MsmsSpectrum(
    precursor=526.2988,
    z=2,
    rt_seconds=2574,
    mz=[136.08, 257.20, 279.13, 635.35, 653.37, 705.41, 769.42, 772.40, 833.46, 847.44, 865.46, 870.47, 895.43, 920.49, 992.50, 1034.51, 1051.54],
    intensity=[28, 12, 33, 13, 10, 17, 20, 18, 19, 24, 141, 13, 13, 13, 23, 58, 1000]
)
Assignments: {"b6+": 705.41, "b7+ +Q": 833.46, "b8+ +S": 920.49, "imm. Y": 136.08}
Candidate sequences:
#1 RSKGIYQSL (probable)
Formula: C46H78N14O14
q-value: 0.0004
Protein's organism: Homo sapiens
Measured neutral mass: 1050.583 Da

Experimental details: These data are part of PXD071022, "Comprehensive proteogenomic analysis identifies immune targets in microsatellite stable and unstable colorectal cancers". Source organism: Homo sapiens. No protease digestion was performed before the peptides were measured. The peptides were measured on Orbitrap Ascend.